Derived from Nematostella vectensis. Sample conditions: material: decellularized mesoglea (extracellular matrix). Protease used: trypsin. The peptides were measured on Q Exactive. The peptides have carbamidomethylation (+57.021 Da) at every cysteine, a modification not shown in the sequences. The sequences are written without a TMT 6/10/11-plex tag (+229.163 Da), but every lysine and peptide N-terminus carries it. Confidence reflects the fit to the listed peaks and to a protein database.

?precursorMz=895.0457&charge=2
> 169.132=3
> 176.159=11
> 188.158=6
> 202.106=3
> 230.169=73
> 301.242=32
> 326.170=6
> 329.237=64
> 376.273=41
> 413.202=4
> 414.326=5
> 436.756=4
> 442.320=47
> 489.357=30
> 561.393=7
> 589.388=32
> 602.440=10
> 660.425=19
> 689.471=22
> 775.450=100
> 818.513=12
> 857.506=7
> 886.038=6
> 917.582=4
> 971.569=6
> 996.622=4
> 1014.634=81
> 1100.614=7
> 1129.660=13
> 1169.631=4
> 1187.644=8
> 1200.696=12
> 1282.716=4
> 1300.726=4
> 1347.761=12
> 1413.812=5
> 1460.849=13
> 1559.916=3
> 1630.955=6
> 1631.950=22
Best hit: VLFADPVESILK
Confidence in the match: firm, 99%
Molecular formula: C79[13C]8H143N15[15N]2O22 | Monoisotopic mass: 1788.0803 Da | Precursor mass error: -1.9 ppm | Share of listed intensity explained: 91% | Measured neutral mass: 1788.077 Da
Ion assignments: 230.169 = intact tag, 301.242 = a1+, 326.170 = int. PVE, 329.237 = b1+, 376.273 = y1+, 413.202 = int. PVES, 414.326 = a2+, 442.320 = b2+, 489.357 = y2+, 561.393 = a3+, 589.388 = b3+, 602.440 = y3+, 660.425 = b4+, 689.471 = y4+, 775.450 = b5+, 818.513 = y5+, 886.038 = p-H2O++, 917.582 = y6+, 971.569 = b7+, 996.622 = y7-H2O+, 1014.634 = y7+, 1100.614 = b8+, 1129.660 = y8+, 1169.631 = b9-H2O+, 1187.644 = b9+, 1200.696 = y9+, 1282.716 = b10-H2O+, 1300.726 = b10+, 1347.761 = y10+, 1413.812 = b11+, 1460.849 = y11+